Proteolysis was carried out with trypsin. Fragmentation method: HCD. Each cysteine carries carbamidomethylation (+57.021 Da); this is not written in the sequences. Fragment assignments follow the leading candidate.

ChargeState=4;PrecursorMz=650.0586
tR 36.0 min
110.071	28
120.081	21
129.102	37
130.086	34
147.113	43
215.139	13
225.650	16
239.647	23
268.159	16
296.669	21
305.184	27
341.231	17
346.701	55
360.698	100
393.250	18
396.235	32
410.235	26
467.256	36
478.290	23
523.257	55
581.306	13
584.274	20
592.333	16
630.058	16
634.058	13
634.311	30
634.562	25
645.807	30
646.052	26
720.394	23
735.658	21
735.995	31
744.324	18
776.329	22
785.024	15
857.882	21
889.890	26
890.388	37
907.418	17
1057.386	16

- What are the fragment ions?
  360.698	b7^2+
523.257	y8^2+
147.113	y1
890.388	y14^2+ isotope
129.102	y1-H2O
467.256	b9^2+
130.086	y1-NH3
735.995	b19^3+ isotope
634.311	prec-CH4SO^4+ isotope
645.807	prec-NH3^4+
110.071	Imm-H
410.235	b8^2+
646.052	prec-NH3^4+ isotope
889.890	y14^2+
634.562	prec-CH4SO^4+ 2nd isotope
239.647	b4^2+
478.290	b4
720.394	b7
776.329	y12^2+
296.669	b6^2+
735.658	b19^3+
120.081	Imm-F
393.250	y3
744.324	y12-CH4SO^2+
341.231	b3
268.159	b5^2+
592.333	b6
581.306	b11^2+
634.058	prec-CH4SO^4+

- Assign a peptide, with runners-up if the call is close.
  RLAHGGQVNLDM[+15.9949]EDHRDEDFVK (confidence 99%)

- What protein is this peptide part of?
  NSFL1 cofactor p47 (NSFL1C, Q9UNZ2), residues 224 to 245.

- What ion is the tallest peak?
  The ion b7^2+ accounts for m/z 360.698: the first 7 residues (RLAHGGQ), charge 2+.